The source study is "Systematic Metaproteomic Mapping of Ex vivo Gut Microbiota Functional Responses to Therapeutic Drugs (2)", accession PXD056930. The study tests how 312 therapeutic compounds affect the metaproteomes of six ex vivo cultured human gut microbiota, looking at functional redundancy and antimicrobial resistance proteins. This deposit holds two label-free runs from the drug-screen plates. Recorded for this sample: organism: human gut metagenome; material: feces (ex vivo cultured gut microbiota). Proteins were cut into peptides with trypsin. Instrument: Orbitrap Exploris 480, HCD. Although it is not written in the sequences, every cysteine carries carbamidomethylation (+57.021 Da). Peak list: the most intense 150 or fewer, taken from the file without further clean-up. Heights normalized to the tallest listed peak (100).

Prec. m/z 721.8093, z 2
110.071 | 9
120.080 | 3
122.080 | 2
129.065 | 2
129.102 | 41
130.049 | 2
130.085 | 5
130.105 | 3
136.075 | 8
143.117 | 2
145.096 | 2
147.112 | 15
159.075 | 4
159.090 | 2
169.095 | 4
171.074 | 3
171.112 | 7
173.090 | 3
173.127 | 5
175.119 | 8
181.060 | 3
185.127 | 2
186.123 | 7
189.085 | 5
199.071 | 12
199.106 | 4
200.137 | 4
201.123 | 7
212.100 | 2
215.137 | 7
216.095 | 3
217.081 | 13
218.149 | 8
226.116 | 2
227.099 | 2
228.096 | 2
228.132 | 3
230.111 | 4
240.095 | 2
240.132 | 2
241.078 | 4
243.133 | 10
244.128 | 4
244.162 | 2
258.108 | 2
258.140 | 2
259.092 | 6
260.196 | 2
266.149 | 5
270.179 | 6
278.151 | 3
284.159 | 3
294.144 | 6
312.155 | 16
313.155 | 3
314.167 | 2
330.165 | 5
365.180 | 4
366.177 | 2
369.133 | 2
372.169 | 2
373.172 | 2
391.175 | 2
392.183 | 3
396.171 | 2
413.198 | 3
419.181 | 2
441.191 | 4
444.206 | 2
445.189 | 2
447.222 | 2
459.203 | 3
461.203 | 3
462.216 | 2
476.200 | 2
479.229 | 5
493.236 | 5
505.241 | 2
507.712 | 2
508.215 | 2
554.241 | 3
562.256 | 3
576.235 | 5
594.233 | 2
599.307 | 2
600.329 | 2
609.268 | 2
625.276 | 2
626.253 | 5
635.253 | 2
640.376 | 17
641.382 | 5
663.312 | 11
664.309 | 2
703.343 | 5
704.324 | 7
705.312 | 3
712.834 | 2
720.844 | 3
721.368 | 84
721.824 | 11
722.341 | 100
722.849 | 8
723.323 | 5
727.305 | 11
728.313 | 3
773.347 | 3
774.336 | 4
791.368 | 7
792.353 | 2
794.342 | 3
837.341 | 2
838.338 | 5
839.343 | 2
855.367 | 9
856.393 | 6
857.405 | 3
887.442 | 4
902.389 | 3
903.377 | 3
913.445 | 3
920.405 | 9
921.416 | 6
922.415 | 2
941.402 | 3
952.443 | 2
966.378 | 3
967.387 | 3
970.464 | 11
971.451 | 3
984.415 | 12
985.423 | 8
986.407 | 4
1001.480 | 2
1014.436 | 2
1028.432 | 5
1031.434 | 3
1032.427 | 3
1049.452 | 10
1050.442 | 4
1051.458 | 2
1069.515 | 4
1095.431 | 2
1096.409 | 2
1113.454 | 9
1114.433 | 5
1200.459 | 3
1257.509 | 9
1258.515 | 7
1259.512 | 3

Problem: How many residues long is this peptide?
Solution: Number of residues: 12.

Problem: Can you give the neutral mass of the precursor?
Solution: 1441.604 Da, from (m/z − 1.00728) × 2.

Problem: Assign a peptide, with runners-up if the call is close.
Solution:
1) ESLEEQTM[Oxidation]NM[Oxidation]AK, 99%

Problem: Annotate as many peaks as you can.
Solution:
129.10: y1-H2O
130.09: y1-NH3
130.11: y1-H2O 13C
147.11: y1
189.09: a2
199.07: b2-H2O
200.14: y2-H2O
201.12: y2-NH3
217.08: b2
218.15: y2
312.16: b3-H2O
313.16: b3-H2O 13C
330.17: b3
365.18: y3
419.18: y7-H2O++
441.19: b4-H2O
459.20: b4
479.23: y4
626.25: y5
663.31: y6-CH4SO
727.31: y6
728.31: y6 13C
791.37: y7-CH4SO
837.34: y7-H2O
838.34: y7-NH3
839.34: y7-NH3 13C
855.37: y7
920.41: y8-CH4SO
921.42: y8-CH4SO 13C
922.42: y8-CH4SO 13C2
967.39: y8-NH3
984.42: y8
985.42: y8 13C
1014.44: b9-CH4SO
1049.45: y9-CH4SO
1095.43: y9-H2O
1096.41: y9-NH3
1113.45: y9

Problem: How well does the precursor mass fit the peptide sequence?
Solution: The m/z should be 721.8105 in theory, so the error is -1.7 ppm.